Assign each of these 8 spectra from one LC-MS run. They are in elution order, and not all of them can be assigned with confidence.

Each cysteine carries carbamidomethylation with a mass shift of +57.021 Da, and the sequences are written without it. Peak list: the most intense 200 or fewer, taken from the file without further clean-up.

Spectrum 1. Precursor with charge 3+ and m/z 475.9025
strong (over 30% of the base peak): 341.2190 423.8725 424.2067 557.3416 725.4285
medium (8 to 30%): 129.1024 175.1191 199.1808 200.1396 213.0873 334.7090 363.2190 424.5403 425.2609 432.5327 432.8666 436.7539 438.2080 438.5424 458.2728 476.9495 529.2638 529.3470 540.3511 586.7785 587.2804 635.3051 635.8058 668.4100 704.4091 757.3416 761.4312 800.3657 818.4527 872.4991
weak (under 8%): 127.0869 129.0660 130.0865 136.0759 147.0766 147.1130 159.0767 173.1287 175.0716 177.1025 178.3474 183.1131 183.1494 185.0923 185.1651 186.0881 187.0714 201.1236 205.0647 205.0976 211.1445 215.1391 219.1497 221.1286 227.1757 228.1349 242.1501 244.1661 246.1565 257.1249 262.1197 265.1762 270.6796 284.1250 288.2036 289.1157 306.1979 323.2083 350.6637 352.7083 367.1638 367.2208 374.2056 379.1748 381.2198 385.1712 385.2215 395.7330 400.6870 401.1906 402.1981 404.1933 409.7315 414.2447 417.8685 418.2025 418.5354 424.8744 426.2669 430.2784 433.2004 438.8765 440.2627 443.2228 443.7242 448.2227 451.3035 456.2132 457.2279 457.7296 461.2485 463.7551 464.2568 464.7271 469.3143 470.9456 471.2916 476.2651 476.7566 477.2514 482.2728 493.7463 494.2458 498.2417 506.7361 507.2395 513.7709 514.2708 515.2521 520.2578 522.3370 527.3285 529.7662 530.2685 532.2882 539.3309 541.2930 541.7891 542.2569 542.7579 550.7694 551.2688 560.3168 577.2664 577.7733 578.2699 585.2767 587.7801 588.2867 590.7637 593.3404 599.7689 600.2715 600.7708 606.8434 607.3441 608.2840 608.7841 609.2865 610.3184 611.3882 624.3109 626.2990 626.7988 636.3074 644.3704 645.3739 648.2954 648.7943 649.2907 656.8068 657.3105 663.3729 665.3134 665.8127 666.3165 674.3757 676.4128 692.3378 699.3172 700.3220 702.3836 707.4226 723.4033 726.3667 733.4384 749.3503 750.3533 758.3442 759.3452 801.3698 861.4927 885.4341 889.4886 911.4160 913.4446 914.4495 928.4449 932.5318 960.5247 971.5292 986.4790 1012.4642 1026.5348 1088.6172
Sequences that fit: unassigned
Precursor neutral mass: 1424.686 Da

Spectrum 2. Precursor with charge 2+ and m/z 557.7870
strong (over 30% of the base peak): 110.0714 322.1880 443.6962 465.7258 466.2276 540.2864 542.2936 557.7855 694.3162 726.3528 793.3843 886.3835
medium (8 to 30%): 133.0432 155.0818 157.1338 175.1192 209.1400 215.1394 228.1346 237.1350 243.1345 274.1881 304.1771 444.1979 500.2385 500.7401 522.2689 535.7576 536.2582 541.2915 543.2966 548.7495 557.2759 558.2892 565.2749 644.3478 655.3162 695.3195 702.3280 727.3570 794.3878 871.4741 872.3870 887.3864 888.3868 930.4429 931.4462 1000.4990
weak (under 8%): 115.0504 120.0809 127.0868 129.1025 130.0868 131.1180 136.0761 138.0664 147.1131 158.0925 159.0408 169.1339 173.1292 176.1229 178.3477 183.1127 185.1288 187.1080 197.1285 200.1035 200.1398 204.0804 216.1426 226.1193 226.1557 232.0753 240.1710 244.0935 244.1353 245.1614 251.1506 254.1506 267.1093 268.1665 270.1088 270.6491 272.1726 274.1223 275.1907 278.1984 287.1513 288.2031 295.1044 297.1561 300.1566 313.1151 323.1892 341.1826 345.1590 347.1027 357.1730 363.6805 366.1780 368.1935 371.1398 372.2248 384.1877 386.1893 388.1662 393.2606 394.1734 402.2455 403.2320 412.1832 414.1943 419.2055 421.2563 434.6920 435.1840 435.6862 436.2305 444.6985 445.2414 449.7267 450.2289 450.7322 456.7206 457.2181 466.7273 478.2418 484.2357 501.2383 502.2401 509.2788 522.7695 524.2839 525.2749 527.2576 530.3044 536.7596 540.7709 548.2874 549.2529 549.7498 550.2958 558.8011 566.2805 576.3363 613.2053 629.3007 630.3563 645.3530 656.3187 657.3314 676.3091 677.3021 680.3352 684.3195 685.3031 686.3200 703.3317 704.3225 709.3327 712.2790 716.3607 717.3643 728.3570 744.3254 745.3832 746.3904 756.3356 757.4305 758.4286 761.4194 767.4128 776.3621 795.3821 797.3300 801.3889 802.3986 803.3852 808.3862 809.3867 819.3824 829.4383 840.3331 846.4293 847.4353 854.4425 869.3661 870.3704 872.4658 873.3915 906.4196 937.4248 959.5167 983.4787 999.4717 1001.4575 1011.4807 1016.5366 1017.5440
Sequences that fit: {"ALHVEENFR": 0.99}
Formula: C49H75N15O15
Calculated monoisotopic mass: 1113.5567 Da
Cleavages seen: 8 of 8
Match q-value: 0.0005
Precursor neutral mass: 1113.559 Da
Peptide ends: one end was not made by the enzyme
Peaks accounted for:
y(7)²⁺	465.7258
b(7)	793.3843
y(5)	694.3162
y(7)²⁺+i	466.2276
b(3)	322.1880
imm(H)	110.0714
precursor²⁺	557.7855
b(7)+i	794.3878
precursor²⁺+i	558.2892
a(2)	157.1338
y(7)	930.4429
y(1)	175.1192
y(5)+i	695.3195
y(4)	565.2749
b(3)-H2O	304.1771
y(7)+i	931.4462
y(8)²⁺	522.2689
internal-HVE	366.1780
b(2)	185.1288
y(3)	436.2305
b(4)	421.2563
b(3)+i	323.1892
imm(F)	120.0809
y(8)²⁺+i	522.7695
y(4)+i	566.2805
y(5)-H2O	676.3091
a(4)	393.2606
y(1)-NH3	158.0925
b(5)	550.2958
y(7)-H2O²⁺	456.7206
y(7)-H2O²⁺+i	457.2181
y(7)²⁺+2i	466.7273
b(7)-NH3	776.3621
y(3)-NH3	419.2055
y(1)+i	176.1229

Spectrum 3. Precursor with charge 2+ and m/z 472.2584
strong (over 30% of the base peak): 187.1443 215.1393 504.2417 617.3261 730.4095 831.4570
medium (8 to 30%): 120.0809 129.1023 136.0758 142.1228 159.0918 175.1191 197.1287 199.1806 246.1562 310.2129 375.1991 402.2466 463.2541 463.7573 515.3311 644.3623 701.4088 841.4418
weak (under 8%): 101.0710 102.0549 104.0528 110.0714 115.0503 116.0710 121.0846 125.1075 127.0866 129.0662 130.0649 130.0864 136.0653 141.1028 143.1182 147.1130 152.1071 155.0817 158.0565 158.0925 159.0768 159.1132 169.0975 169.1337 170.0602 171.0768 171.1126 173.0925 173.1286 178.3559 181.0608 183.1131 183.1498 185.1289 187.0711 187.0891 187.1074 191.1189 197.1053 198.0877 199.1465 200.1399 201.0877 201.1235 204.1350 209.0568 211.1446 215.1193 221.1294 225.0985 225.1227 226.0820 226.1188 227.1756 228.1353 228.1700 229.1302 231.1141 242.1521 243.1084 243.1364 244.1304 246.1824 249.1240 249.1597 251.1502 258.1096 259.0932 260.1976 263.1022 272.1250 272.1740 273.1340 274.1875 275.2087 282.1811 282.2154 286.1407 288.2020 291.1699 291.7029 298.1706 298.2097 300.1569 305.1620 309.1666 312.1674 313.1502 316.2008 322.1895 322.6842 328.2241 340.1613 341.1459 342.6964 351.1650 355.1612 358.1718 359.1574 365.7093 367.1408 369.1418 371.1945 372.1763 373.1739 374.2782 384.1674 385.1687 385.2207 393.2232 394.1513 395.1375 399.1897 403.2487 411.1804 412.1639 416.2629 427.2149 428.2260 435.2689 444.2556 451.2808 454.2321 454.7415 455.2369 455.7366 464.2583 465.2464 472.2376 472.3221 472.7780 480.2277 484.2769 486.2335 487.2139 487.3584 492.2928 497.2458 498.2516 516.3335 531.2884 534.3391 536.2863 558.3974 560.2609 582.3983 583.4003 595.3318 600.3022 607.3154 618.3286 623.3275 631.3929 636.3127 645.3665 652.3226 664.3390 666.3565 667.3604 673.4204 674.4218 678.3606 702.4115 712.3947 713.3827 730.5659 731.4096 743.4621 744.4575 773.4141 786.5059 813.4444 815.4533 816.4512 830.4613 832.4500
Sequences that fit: {"QNWIQVR": 0.95}
Formula: C42H66N14O11
Calculated monoisotopic mass: 942.5035 Da
Cleavages seen: 6 of 6
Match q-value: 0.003
Precursor neutral mass: 942.502 Da
Peptide ends: one end was not made by the enzyme
Peaks accounted for:
y(3)	402.2466
y(1)	175.1191
precursor-H2O²⁺	463.2541
precursor-H2O²⁺+i	463.7573
y(4)	515.3311
y(5)	701.4088
imm(W)	159.0918
b(2)-H2O	225.0985
y(5)+i	702.4115
a(1)	101.0710
y(2)	274.1875
y(6)	815.4533
b(2)-NH3	226.0820
b(3)-NH3	412.1639
y(1)-NH3	158.0925
y(4)+i	516.3335
b(2)	243.1084
y(3)-NH3	385.2207
y(3)+i	403.2487
y(5)-NH3²⁺	342.6964
y(6)+i	816.4512
precursor-H2O²⁺+2i	464.2583
b(3)-H2O	411.1804
b(5)-H2O	652.3226

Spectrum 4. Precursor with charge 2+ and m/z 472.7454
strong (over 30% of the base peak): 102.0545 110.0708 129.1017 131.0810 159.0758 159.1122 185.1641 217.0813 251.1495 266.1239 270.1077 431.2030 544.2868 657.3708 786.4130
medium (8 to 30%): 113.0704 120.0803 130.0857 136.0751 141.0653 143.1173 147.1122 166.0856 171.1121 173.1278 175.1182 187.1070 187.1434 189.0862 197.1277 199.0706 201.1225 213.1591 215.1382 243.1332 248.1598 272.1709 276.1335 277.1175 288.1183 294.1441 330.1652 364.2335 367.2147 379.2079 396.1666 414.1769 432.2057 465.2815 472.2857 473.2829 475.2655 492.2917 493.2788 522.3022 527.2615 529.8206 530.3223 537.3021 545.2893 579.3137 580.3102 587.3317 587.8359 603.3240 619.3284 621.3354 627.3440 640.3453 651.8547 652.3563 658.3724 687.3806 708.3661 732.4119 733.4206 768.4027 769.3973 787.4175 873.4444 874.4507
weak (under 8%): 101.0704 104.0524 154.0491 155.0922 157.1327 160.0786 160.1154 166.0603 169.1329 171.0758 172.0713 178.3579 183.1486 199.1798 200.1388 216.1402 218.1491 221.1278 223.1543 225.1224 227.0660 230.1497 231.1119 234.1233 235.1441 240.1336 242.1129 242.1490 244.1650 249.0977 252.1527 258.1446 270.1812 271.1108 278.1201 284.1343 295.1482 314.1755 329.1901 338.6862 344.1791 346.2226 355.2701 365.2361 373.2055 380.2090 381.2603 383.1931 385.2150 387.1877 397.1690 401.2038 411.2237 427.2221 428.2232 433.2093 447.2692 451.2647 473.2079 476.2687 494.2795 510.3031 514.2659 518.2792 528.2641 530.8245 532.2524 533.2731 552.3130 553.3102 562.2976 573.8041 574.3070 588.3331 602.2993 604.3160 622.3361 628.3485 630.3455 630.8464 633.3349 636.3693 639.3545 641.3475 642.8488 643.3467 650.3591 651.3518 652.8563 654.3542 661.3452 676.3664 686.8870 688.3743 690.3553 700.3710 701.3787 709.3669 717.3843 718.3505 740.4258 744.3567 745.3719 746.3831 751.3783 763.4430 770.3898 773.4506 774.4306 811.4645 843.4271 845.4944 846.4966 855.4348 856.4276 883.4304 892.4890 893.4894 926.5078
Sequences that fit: {"ASELLHQF": 0.99}
Formula: C43H65N11O13
Calculated monoisotopic mass: 943.4763 Da
Cleavages seen: 7 of 7
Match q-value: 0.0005
Precursor neutral mass: 943.476 Da
Peptide ends: one end was not made by the enzyme
Peaks accounted for:
y(3)	431.2030
a(2)	131.0810
b(2)	159.0758
b(3)-H2O	270.1077
y(5)	657.3708
y(4)	544.2868
imm(E)	102.0545
y(6)	786.4130
imm(H)	110.0708
b(2)-H2O	141.0653
y(2)	294.1441
imm(F)	120.0803
internal-LLH	364.2335
y(7)	873.4444
y(2)-H2O	276.1335
y(2)-NH3	277.1175
internal-ELLH	493.2788
b(3)	288.1183
internal-LHQ	379.2079
y(3)+i	432.2057
internal-LLHQ	492.2917
y(6)-H2O	768.4027
y(5)+i	658.3724
y(6)+i	787.4175
y(4)-NH3	527.2615
y(1)	166.0856
y(7)+i	874.4507
y(4)+i	545.2893
y(5)-NH3	640.3453
y(3)-NH3	414.1769
internal-SEL	330.1652
imm(Q)	101.0704
y(7)-H2O	855.4348
b(4)	401.2038
y(4)-NH3+i	528.2641
b(3)-H2O+i	271.1108
y(5)²⁺	329.1901
internal-LLH+i	365.2361
b(6)-H2O	633.3349
internal-LHQ+i	380.2090
internal-ELLH+i	494.2795
y(2)+i	295.1482
y(5)-NH3+i	641.3475
y(3)+2i	433.2093
y(2)-NH3+i	278.1201
b(2)+i	160.0786
a(4)	373.2055
b(4)-H2O	383.1931

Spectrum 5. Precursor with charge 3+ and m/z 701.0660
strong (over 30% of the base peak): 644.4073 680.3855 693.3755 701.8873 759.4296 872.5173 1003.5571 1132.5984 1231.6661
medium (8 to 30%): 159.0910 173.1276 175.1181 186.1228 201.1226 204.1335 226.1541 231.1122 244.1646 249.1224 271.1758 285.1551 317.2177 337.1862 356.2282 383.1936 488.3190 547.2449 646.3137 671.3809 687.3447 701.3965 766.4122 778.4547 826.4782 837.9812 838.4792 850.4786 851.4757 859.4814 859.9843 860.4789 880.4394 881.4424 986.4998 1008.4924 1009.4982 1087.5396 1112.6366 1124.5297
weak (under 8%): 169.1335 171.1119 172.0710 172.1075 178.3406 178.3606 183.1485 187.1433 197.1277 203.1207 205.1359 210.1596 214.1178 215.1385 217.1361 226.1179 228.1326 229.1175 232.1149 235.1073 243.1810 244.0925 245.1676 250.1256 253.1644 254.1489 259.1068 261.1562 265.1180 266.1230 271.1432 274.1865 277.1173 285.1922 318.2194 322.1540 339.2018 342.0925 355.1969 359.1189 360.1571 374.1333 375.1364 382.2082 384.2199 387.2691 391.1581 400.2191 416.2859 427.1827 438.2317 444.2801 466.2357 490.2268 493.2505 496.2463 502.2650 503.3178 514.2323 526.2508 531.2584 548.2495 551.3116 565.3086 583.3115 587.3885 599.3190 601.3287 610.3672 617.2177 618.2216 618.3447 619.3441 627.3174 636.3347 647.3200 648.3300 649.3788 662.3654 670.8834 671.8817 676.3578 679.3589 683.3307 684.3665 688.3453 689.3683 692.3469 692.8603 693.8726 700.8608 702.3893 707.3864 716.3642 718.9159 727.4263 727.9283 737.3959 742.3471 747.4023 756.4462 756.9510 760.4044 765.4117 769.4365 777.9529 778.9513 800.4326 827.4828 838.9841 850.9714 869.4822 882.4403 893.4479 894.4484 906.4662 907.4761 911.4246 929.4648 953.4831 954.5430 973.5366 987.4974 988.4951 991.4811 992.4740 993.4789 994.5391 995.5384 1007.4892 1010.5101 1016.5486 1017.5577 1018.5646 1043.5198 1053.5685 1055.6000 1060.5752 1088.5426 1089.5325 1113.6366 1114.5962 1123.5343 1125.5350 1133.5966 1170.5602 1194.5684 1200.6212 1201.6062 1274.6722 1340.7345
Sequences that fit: {"LGNVYTIGK(carb)GTKPWVSLPK": 0.85}
Formula: C98H157N25O26
Calculated monoisotopic mass: 2100.1732 Da
Cleavages seen: 11 of 18
Precursor neutral mass: 2100.176 Da
Peaks accounted for:
y(2)	244.1646
b(3)	285.1551
y(15)²⁺+i	859.9843
y(15)²⁺	859.4814
y(15)²⁺+2i	860.4789
imm(W)	159.0910
a(4)	356.2282
y(2)-H2O	226.1541
y(7)	826.4782
y(14)²⁺+i	778.4547
y(10)	1112.6366
y(15)-H2O²⁺	850.4786
y(14)²⁺	777.9529
b(2)	171.1119
y(10)+i	1113.6366
y(13)²⁺+i	727.9283
y(12)²⁺	670.8834
y(7)+i	827.4828
y(13)²⁺	727.4263
y(18)²⁺	994.5391
y(14)-NH3²⁺	769.4365
y(4)	444.2801
y(12)-NH3²⁺	662.3654
y(2)+i	245.1676
b(8)-H2O	800.4326
y(14)²⁺+2i	778.9513
y(13)-NH3²⁺	718.9159
b(4)	384.2199

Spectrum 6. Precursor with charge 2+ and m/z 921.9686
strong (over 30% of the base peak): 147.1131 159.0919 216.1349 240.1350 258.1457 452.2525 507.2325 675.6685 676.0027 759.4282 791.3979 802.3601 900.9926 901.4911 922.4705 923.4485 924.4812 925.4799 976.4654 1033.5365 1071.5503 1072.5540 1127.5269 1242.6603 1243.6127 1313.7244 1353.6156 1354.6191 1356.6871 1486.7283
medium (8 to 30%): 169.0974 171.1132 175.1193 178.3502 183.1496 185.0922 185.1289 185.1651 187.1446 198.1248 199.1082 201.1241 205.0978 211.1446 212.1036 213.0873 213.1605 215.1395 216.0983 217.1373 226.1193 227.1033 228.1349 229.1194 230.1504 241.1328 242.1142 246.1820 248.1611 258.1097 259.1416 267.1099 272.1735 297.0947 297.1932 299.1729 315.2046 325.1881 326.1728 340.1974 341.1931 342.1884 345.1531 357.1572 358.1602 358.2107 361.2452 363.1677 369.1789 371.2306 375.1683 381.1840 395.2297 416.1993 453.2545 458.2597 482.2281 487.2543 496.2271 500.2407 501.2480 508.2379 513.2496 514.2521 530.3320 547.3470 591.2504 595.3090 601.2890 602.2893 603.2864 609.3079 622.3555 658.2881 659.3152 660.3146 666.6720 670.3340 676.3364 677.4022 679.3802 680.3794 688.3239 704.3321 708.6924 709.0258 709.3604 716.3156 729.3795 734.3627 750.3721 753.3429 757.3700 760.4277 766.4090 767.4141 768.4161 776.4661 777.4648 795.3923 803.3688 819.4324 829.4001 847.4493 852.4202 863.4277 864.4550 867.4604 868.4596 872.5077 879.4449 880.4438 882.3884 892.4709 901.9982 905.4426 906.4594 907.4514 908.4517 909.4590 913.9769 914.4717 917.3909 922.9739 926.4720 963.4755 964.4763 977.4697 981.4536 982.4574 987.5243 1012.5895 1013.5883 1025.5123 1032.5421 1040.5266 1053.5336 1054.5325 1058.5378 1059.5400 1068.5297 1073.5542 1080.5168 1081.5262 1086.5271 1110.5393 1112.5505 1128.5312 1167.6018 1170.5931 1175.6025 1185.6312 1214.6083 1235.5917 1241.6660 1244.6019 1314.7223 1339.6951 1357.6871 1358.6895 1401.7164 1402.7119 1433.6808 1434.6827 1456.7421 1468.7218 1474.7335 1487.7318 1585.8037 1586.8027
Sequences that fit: {"SK(carb)VEDGIFGTSGGIGFTK": 0.75, "(carb)-SKVEDGIFGTSGGIGFTK": 0.15}
Precursor neutral mass: 1841.923 Da
Peaks accounted for under the best match:
y(1)	147.1131
y(4)	452.2525
y(11)	1071.5503
y(10)	924.4812
y(14)	1356.6871
y(14)+i	1357.6871
b(2)	259.1416
y(2)	248.1611
b(3)-H2O	340.1974
y(7)	679.3802
b(3)	358.2107
y(8)	766.4090
y(4)+i	453.2545
y(13)	1241.6660
b(2)-NH3	242.1142
y(14)+2i	1358.6895
y(15)-H2O²⁺	734.3627
y(10)-NH3	907.4514
y(9)	867.4604
b(4)	487.2543
y(11)-NH3	1054.5325
y(7)+i	680.3794
y(14)-NH3²⁺	670.3340
y(9)+i	868.4596
y(12)-NH3	1167.6018
y(3)	395.2297
y(6)	622.3555
y(11)-H2O	1053.5336
y(2)-H2O	230.1504
b(2)-H2O	241.1328

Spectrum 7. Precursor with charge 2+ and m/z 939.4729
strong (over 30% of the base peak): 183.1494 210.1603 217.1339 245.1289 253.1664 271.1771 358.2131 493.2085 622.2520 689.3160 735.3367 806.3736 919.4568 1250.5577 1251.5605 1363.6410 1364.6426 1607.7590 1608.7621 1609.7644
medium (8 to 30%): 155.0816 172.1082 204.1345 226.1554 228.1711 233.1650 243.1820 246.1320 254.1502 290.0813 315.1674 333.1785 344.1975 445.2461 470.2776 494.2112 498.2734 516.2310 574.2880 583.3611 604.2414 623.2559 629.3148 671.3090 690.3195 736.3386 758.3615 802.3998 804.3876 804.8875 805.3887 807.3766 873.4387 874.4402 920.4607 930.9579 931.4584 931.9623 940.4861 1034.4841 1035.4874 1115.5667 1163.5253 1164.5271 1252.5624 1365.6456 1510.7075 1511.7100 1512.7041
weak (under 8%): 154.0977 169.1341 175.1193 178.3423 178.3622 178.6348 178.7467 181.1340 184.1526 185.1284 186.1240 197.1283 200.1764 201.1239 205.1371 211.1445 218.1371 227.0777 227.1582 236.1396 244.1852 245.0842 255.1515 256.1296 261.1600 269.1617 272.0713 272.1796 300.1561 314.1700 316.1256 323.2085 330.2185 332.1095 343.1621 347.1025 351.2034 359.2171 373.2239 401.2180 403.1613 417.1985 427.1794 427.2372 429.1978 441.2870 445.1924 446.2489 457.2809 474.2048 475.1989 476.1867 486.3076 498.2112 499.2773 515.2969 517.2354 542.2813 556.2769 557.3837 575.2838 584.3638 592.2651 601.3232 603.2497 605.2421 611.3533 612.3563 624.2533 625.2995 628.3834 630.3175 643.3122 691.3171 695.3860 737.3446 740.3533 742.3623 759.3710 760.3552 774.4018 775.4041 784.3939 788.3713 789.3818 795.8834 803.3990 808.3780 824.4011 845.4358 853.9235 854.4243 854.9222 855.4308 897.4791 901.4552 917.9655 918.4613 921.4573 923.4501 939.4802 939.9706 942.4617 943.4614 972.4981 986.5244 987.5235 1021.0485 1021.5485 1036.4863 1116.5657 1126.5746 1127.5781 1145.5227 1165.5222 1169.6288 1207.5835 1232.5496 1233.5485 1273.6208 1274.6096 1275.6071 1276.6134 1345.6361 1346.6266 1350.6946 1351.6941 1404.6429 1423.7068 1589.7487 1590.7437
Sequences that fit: {"(carb)-KVPFISEDIALECEGK": 0.80, "K(carb)VPFISEDIALECEGK": 0.10}
Precursor neutral mass: 1876.931 Da
Peaks accounted for under the best match:
internal-PF	245.1289
y(11)	1250.5577
y(14)	1607.7590
y(14)+i	1608.7621
y(11)+i	1251.5605
internal-PF-CO	217.1339
y(7)	806.3736
b(2)	271.1771
y(4)	493.2085
y(6)	735.3367
y(12)	1363.6410
y(5)	622.2520
b(2)-H2O	253.1664
y(14)+2i	1609.7644
internal-PFI	358.2131
internal-PFISED	689.3160
y(12)+i	1364.6426
y(8)	919.4568
y(9)	1034.4841
y(7)+i	807.3766
y(14)²⁺+i	804.8875
y(2)	204.1345
a(2)	243.1820
y(14)²⁺	804.3876
b(1)	172.1082
y(10)	1163.5253
b(2)-NH3	254.1502
y(13)	1510.7075
y(11)+2i	1252.5624
y(13)+i	1511.7100
y(9)+i	1035.4874
y(8)+i	920.4607
y(6)+i	736.3386
precursor-NH3²⁺+i	931.4584
y(10)+i	1164.5271
y(14)²⁺+2i	805.3887
y(12)+2i	1365.6456
y(5)+i	623.2559
internal-PF+i	246.1320
y(4)+i	494.2112
y(3)	333.1785
y(3)-H2O	315.1674
internal-PFISED+i	690.3195
y(5)-H2O	604.2414
precursor-NH3²⁺	930.9579
internal-PFIS	445.2461
internal-PFISE	574.2880
precursor-NH3²⁺+2i	931.9623
b(4)-NH3	498.2734
internal-FI-CO	233.1650
y(13)+2i	1512.7041
internal-EC	290.0813
internal-VPF	344.1975
internal-PF-CO+i	218.1371
b(5)	628.3834
y(15)²⁺+i	854.4243
b(2)+i	272.1796
internal-ISED	445.1924
internal-VP	197.1283
internal-SED	332.1095
internal-PFI+i	359.2171
y(7)+2i	808.3780
b(8)-NH3	942.4617
b(3)-NH3	351.2034
y(11)-H2O	1232.5496
y(14)-NH3	1590.7437
y(15)²⁺	853.9235
y(10)+2i	1165.5222
y(2)-H2O	186.1240
y(9)+2i	1036.4863
internal-VPFI	457.2809
y(11)-H2O+i	1233.5485
y(14)-H2O	1589.7487
y(4)-H2O	475.1989
internal-CEG	347.1025
b(5)-NH3	611.3533
y(15)²⁺+3i	855.4308
internal-FI	261.1600
b(10)-NH3	1126.5746
b(4)-NH3+i	499.2773
y(5)-H2O+i	605.2421
y(8)+2i	921.4573
y(5)+2i	624.2533
internal-IS	201.1239
b(4)	515.2969
internal-EC-H2O	272.0713
internal-DIA	300.1561
y(10)-H2O	1145.5227
internal-VP-CO	169.1341
y(6)+2i	737.3446
y(4)-NH3	476.1867
internal-EDIA	429.1978
a(2)+i	244.1852
b(5)-NH3+i	612.3563
b(10)-NH3+i	1127.5781
y(12)-H2O	1345.6361
b(2)-NH3+i	255.1515
y(15)²⁺+2i	854.9222
y(2)+i	205.1371
b(8)-NH3+i	943.4614
internal-ALE	314.1700
internal-PFIS+i	446.2489
internal-PFISED+2i	691.3171
internal-IA	185.1284
internal-ALEC	474.2048

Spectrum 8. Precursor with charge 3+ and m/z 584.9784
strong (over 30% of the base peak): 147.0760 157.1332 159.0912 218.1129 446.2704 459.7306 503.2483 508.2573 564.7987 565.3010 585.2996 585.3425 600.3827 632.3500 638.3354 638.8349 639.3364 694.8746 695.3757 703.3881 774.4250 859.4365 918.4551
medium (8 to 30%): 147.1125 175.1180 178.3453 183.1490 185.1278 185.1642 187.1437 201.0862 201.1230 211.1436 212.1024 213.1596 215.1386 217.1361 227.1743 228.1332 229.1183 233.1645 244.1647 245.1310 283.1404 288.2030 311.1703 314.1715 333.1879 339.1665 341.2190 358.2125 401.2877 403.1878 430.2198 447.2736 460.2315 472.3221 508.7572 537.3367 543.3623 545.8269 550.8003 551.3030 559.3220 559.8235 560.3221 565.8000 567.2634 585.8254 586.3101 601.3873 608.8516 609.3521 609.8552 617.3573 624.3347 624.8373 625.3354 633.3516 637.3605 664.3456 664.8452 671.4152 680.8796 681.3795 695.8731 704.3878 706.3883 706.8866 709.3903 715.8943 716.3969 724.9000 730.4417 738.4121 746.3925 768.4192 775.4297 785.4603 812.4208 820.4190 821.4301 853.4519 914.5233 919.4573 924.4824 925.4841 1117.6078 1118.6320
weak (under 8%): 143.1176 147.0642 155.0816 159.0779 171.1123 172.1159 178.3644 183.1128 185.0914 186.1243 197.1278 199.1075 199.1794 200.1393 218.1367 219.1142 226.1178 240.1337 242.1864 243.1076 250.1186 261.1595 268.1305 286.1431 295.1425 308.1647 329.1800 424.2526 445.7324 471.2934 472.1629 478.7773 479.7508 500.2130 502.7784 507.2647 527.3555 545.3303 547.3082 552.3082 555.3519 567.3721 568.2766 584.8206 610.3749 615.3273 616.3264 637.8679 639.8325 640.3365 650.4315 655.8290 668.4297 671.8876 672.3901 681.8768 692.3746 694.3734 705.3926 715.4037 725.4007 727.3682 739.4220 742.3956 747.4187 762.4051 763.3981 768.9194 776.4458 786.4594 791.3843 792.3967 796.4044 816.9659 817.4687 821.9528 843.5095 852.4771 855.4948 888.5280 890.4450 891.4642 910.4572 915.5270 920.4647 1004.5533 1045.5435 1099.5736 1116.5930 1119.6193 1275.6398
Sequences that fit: {"GDGGGRPHALPIFLFAQ": 0.99}
Formula: C81H121N23O21
Calculated monoisotopic mass: 1751.9107 Da
Cleavages seen: 8 of 16
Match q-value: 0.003
Precursor neutral mass: 1751.913 Da
Peptide ends: one end was not made by the enzyme
Peaks accounted for:
b(13)²⁺	638.3354
b(13)²⁺+i	638.8349
y(1)	147.0760
b(12)²⁺	564.7987
b(14)²⁺	694.8746
b(14)²⁺+i	695.3757
b(12)²⁺+i	565.3010
b(10)	918.4551
y(2)	218.1129
b(11)²⁺	508.2573
b(10)²⁺	459.7306
b(13)²⁺+2i	639.3364
b(10)+i	919.4573
b(14)²⁺+2i	695.8731
internal-PIF	358.2125
y(6)	738.4121
b(11)²⁺+i	508.7572
y(2)-NH3	201.0862
b(10)²⁺+i	460.2315
b(12)²⁺+2i	565.8000
b(9)²⁺	403.1878
y(6)+i	739.4220
b(10)+2i	920.4647
internal-LPIF	471.2934
b(13)²⁺+3i	639.8325
y(2)+i	219.1142

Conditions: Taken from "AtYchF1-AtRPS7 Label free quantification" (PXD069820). This sample is of Arabidopsis thaliana origin. Label-free proteomics of Arabidopsis seedlings overexpressing AtYchF1 or AtRPS7 in their respective knockdown mutant backgrounds. Lines expressing interaction-deficient mutant forms are included to assess the functional significance of the YchF1–RPS7 interaction, with Columbia wild type as a control. Conditions of this sample: material: whole seedlings; time: 11 days old. The proteins had been digested by trypsin. How were the spectra acquired? On Orbitrap Fusion Lumos, using HCD.